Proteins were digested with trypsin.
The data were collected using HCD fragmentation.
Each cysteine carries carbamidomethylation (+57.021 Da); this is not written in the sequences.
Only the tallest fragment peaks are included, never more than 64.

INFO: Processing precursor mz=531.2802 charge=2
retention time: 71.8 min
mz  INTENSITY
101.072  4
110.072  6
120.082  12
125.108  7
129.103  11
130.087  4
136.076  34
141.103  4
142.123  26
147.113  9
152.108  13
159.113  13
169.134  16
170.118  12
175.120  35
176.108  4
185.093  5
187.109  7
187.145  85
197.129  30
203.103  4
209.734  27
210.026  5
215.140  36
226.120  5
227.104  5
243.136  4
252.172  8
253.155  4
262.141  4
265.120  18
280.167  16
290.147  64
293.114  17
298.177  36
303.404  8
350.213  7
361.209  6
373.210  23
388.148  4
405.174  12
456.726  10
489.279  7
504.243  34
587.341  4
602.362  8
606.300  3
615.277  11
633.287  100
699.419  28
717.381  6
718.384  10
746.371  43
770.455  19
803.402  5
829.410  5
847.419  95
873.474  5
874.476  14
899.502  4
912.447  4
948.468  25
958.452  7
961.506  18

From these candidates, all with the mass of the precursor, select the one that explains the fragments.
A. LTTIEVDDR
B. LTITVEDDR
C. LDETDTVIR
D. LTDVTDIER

A, that is, LTTIEVDDR.

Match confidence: 0.99
Annotation:
mz,ion
175.120,y1
185.093,int(TT-H2O)
187.145,a2
197.129,b2-H2O
203.103,int(TT)
215.140,b2
243.136,int(IE)
290.147,y2
298.177,b3-H2O
388.148,y3-NH3
405.174,y3
504.243,y4
615.277,y5-H2O
633.287,y5
746.371,y6
829.410,y7-H2O
847.419,y7
948.468,y8